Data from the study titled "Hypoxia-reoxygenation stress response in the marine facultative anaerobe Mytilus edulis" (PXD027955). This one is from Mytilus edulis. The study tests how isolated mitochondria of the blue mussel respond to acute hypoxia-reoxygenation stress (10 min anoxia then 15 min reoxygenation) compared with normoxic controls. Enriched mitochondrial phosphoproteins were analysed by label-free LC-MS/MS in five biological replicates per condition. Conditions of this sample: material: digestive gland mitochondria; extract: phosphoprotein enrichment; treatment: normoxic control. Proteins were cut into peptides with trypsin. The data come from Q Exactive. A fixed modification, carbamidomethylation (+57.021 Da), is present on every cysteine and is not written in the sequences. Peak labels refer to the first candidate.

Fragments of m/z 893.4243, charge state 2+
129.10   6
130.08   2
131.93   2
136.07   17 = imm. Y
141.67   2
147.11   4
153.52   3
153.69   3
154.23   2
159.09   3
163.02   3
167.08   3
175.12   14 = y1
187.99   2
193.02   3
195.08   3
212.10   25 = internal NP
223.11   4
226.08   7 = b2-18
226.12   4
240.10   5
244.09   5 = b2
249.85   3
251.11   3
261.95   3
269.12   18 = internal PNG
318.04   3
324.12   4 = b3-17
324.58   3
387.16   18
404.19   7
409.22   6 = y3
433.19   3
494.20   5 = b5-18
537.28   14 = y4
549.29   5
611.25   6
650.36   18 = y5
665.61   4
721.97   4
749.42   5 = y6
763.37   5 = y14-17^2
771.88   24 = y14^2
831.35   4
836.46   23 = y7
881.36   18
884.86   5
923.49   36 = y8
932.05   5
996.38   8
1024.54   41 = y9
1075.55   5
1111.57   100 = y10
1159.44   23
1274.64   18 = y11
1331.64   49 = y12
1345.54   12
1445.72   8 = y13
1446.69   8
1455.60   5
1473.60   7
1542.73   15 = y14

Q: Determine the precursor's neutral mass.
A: 1784.834 Da, which is the difference m/z − 1.00728 multiplied by 2.

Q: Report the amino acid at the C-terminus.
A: R, arginine.

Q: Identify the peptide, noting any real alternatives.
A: ENPNGYSTSSVLQYAR, confident, 99%

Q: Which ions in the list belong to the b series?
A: b2.

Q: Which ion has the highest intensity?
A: m/z 1111.57 represents y10, namely the last 10 residues (STSSVLQYAR), charge 1+.